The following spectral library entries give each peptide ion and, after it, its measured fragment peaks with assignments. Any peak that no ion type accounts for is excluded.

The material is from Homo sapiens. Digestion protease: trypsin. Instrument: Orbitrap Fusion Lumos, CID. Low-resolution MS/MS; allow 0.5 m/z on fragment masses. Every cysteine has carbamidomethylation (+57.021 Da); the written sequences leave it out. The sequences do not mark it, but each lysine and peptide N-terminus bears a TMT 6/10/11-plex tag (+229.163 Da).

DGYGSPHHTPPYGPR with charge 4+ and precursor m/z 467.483
• Mz=329.26 rel_int=208 ann=y3
• Mz=343.90 rel_int=1000 ann=y6++
• Mz=402.24 rel_int=126 ann=b2
• Mz=492.32 rel_int=244 ann=y4
• Mz=493.32 rel_int=78 ann=y4 13C
• Mz=565.35 rel_int=95 ann=b3
• Mz=580.17 rel_int=401 ann=y10++
• Mz=589.37 rel_int=343 ann=y5
• Mz=591.62 rel_int=672 ann=b9++
• Mz=622.35 rel_int=191 ann=b4
• Mz=686.44 rel_int=82 ann=y6
• Mz=709.39 rel_int=89 ann=b5
How sure: almost certain, 99%

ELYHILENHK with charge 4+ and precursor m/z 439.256
• Mz=136.12 rel_int=32 ann=imm(Y)
• Mz=257.38 rel_int=182 ann=y2++
• Mz=314.46 rel_int=451 ann=y3++
• Mz=374.18 rel_int=360 ann=y7+++
• Mz=376.34 rel_int=448 ann=y1
• Mz=377.35 rel_int=123 ann=y1 13C
• Mz=386.98 rel_int=1000 ann=b4++
• Mz=443.62 rel_int=85 ann=b5++
• Mz=472.35 rel_int=171 ann=b2
• Mz=473.34 rel_int=74 ann=b2 13C
• Mz=491.84 rel_int=349 ann=y6++
• Mz=500.25 rel_int=131 ann=b6++
• Mz=513.40 rel_int=65 ann=y2
• Mz=514.42 rel_int=26 ann=y2 13C
• Mz=560.69 rel_int=185 ann=y7++
• Mz=564.68 rel_int=394 ann=b7++
• Mz=621.35 rel_int=73 ann=b8++
• Mz=635.49 rel_int=462 ann=b3
• Mz=772.49 rel_int=70 ann=b4
How sure: almost certain, 99%

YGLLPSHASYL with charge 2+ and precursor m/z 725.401
• Mz=295.21 rel_int=20 ann=y2
• Mz=393.21 rel_int=45 ann=b1
• Mz=490.38 rel_int=269 ann=b7-H2O++
• Mz=499.40 rel_int=451 ann=b7++
• Mz=534.90 rel_int=885 ann=b8++
• Mz=563.44 rel_int=143 ann=b3
• Mz=578.44 rel_int=1000 ann=b9++
• Mz=590.38 rel_int=106 ann=y5
• Mz=648.50 rel_int=33 ann=a4
• Mz=659.92 rel_int=363 ann=b10++
• Mz=676.55 rel_int=812 ann=b4
• Mz=716.49 rel_int=348 ann=p-H2O++
• Mz=756.47 rel_int=51 ann=y7-H2O
• Mz=773.65 rel_int=32 ann=b5
• Mz=774.47 rel_int=380 ann=y7
• Mz=842.61 rel_int=75 ann=b6-H2O
• Mz=860.62 rel_int=255 ann=b6
• Mz=861.50 rel_int=37 ann=b6 13C
• Mz=887.58 rel_int=50 ann=y8
• Mz=997.69 rel_int=166 ann=b7
• Mz=1068.79 rel_int=40 ann=b8
How sure: almost certain, 99%

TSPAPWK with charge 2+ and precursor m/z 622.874
• Mz=303.26 rel_int=76 ann=a1
• Mz=331.28 rel_int=271 ann=b1
• Mz=376.34 rel_int=370 ann=y1
• Mz=390.34 rel_int=139 ann=a2
• Mz=400.31 rel_int=151 ann=b2-H2O
• Mz=418.34 rel_int=498 ann=b2
• Mz=558.43 rel_int=118 ann=a4
• Mz=562.39 rel_int=78 ann=y2
• Mz=586.40 rel_int=513 ann=b4
• Mz=613.93 rel_int=412 ann=p-H2O++
• Mz=659.46 rel_int=984 ann=y3
• Mz=730.49 rel_int=123 ann=y4
• Mz=827.60 rel_int=1000 ann=y5
• Mz=828.55 rel_int=44 ann=y5 13C
• Mz=841.51 rel_int=68 ann=a6
• Mz=869.49 rel_int=138 ann=b6
• Mz=914.66 rel_int=401 ann=y6
How sure: almost certain, 99%

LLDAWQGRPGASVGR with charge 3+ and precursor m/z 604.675
• Mz=315.28 rel_int=50 ann=a1
• Mz=322.45 rel_int=70 ann=y7++
• Mz=343.24 rel_int=75 ann=b1
• Mz=428.96 rel_int=69 ann=y9++
• Mz=456.33 rel_int=80 ann=b2
• Mz=489.35 rel_int=44 ann=y5
• Mz=546.42 rel_int=67 ann=y6
• Mz=571.46 rel_int=1000 ann=b3
• Mz=572.47 rel_int=454 ann=b3 13C
• Mz=585.67 rel_int=571 ann=b8++ or y11++
• Mz=599.14 rel_int=207 ann=p-H2O+++
• Mz=642.44 rel_int=267 ann=b4
• Mz=643.44 rel_int=691 ann=y7
• Mz=644.45 rel_int=319 ann=y7 13C
• Mz=735.86 rel_int=282 ann=y14++
• Mz=828.26 rel_int=766 ann=b5
How sure: almost certain, 99%

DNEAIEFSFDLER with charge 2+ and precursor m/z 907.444
• Mz=345.26 rel_int=134 ann=b1
• Mz=417.29 rel_int=445 ann=y3
• Mz=459.32 rel_int=119 ann=b2
• Mz=560.30 rel_int=159 ann=a3
• Mz=588.31 rel_int=345 ann=b3
• Mz=631.41 rel_int=96 ann=a4
• Mz=659.42 rel_int=459 ann=b4
• Mz=744.55 rel_int=117 ann=a5
• Mz=766.45 rel_int=145 ann=y6
• Mz=772.49 rel_int=633 ann=b5
• Mz=883.50 rel_int=68 ann=b6-H2O
• Mz=884.50 rel_int=78 ann=b6-NH3
• Mz=896.47 rel_int=72 ann=y7-NH3
• Mz=898.72 rel_int=417 ann=p-H2O++
• Mz=913.61 rel_int=221 ann=y7
• Mz=1042.57 rel_int=370 ann=y8
• Mz=1048.64 rel_int=283 ann=b7
• Mz=1135.70 rel_int=129 ann=b8
• Mz=1155.70 rel_int=262 ann=y9
• Mz=1226.69 rel_int=477 ann=y10
• Mz=1264.67 rel_int=112 ann=b9-H2O
• Mz=1282.68 rel_int=86 ann=b9
• Mz=1355.77 rel_int=114 ann=y11
• Mz=1397.74 rel_int=1000 ann=b10
• Mz=1469.74 rel_int=380 ann=y12
• Mz=1510.84 rel_int=115 ann=b11
• Mz=1639.86 rel_int=303 ann=b12
How sure: almost certain, 99%